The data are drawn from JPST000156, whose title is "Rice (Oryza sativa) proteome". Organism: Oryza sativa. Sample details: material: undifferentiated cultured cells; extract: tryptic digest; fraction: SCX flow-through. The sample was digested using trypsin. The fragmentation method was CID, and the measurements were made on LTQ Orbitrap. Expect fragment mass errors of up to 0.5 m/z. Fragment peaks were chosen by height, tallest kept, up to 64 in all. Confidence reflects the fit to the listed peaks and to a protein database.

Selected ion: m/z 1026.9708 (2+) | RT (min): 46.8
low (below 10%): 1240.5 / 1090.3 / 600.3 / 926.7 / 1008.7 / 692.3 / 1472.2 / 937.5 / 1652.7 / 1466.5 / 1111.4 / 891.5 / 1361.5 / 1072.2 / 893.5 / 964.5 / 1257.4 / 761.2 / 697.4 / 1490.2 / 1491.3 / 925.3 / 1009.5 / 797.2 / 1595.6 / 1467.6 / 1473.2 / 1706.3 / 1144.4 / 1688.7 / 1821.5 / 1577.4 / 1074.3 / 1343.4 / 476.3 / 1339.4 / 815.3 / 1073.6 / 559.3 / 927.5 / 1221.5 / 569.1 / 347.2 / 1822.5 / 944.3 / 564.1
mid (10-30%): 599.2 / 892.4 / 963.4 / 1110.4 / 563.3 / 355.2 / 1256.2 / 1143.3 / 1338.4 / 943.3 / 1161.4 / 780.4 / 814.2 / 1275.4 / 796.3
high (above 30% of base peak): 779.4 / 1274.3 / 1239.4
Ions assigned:
347.2  y3
563.3  y5
692.3  y6
779.4  y7
892.4  y8
963.4  y9
1110.4  y10
1239.4  y11
1338.4  y12
1466.5  y13
1595.6  y14
1652.7  y15
891.5  y16(2+)
926.7  y17(2+)
814.2  b8
943.3  b9
1090.3  b10
1161.4  b11
1274.3  b12
1361.5  b13
1821.5  b17
761.2  y7-H2O
1221.5  y11-H2O
569.1  b6-H2O
697.4  b7-H2O
796.3  b8-H2O
925.3  b9-H2O
1072.2  b10-H2O
1143.3  b11-H2O
1343.4  b13-H2O
1688.7  b16-H2O
559.3  a6
564.1  y5 M+1
780.4  y7 M+1
815.3  b8 M+1
893.5  y8 M+1
944.3  b9 M+1
964.5  y9 M+1
1111.4  y10 M+1
1240.5  y11 M+1
1275.4  b12 M+1
1339.4  y12 M+1
1467.6  y13 M+1
1822.5  b17 M+1
Interpretation: SLAEGEQVEFAISESEDGR, 99%
Modified residues: none; Precursor mass error: -0.6 ppm; Share of listed intensity explained: 78%; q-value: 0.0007